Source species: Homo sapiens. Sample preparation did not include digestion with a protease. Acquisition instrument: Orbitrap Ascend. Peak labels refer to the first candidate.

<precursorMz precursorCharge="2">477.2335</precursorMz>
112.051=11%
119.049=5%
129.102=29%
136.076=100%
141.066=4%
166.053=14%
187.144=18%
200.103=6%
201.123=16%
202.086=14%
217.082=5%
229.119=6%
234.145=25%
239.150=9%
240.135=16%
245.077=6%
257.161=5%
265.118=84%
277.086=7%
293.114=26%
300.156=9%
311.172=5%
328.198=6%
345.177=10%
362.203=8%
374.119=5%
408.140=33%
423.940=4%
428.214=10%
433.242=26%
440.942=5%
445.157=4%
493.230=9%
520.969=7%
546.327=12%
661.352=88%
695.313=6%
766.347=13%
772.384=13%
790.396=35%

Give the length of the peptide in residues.
8 residues in total.

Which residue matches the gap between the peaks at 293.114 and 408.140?
Observed difference: 115.026. Matching residue: aspartate (D). Residue mass: 115.027.

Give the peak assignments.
[(234.145, "y2 +KS"), (362.203, "y3 +Q"), (433.242, "y4 +A"), (546.327, "y5 +I"), (661.352, "y6 +D"), (790.396, "y7 +E"), (293.114, "b2 +YE"), (408.140, "b3 +D"), (345.177, "y3-NH3"), (772.384, "y7-H2O"), (265.118, "a2"), (200.103, "AQ internal"), (201.123, "DI-CO internal"), (217.082, "ED-CO internal"), (229.119, "DI internal"), (245.077, "ED internal"), (257.161, "QK internal"), (300.156, "DIA internal"), (328.198, "AQK internal"), (428.214, "DIAQ internal"), (136.076, "Imm-Y")]

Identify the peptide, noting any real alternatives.
YEDIAQKS
P(correct): 99%